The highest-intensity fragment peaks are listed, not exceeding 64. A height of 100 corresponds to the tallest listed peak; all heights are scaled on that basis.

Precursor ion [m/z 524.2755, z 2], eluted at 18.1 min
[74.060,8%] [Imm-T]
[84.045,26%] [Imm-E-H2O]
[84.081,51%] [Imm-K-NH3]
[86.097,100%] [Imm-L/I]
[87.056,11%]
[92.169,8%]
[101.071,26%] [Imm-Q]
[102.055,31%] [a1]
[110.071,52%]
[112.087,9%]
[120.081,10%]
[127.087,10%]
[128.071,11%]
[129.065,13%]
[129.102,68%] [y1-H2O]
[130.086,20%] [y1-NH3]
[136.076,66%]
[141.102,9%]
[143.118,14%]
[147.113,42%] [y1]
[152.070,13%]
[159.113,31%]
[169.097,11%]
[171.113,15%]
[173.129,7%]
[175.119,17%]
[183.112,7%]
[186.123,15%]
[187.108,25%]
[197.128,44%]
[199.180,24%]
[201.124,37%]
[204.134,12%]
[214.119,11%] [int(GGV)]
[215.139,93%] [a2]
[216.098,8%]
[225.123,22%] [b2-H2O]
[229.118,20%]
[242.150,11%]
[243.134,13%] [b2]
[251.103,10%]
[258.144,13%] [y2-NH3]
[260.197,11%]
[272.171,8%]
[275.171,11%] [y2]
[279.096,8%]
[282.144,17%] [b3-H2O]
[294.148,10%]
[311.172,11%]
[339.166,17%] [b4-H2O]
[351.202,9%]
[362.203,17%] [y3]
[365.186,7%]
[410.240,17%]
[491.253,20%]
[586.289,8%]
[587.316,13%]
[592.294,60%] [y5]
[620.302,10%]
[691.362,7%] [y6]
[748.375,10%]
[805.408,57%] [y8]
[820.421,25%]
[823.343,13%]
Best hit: EIGGVTESQK 0.99
Modified residues: none | Elemental formula: C43H74N12O18 | Calculated mass: 1046.5244 Da | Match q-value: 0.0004 | From protein: Protein piccolo (Pclo, Q9QYX7) | Residues: 1519-1528 | Organism: Mus musculus | Order not fixed by the main ion series: E1-I2, T6-E7

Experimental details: The material is from Mus musculus. The study tests a simple gas-curtain device (NanoBlow) that keeps contaminant ions out of the mass spectrometer inlet during nanoLC-MS. A mouse brain tryptic digest was injected repeatedly at two peptide loads to follow contaminant build-up and peptide identifications over many injections. The sample: material: brain tryptic digest; dose: 100 ng peptide injected. The proteins were cleaved with trypsin. Recorded with HCD fragmentation (instrument: Q Exactive).